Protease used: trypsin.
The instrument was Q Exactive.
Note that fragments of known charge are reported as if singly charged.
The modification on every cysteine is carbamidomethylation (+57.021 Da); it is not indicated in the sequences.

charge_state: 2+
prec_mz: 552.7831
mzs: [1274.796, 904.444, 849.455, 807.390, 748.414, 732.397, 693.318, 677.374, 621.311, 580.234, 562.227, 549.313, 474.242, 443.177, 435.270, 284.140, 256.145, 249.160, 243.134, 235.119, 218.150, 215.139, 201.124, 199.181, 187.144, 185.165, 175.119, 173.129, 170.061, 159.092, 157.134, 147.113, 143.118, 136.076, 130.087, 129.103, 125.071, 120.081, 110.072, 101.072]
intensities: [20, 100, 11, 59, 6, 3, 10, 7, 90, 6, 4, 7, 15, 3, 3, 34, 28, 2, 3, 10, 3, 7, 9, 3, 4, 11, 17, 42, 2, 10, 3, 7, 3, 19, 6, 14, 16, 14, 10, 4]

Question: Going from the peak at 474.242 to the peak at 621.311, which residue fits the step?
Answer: Difference 147.069, in line with phenylalanine (F) (residue mass 147.068).

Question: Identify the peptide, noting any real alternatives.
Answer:
* SLPWFNANR (prob. 0.99)

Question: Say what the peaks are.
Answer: 175.119 is y1+, 474.242 is y4+, 621.311 is y5+, 807.390 is y6+, 904.444 is y7+, 201.124 is b2+, 173.129 is a2+, 256.145 is internal-PW-CO, 284.140 is internal-PW, 120.081 is imm(F), 159.092 is imm(W)

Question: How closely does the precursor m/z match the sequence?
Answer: Calculated m/z 552.7829 implies an error of +0.4 ppm.

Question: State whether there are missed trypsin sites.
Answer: No missed sites.

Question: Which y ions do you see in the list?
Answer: y1, y4, y5, y6 and y7.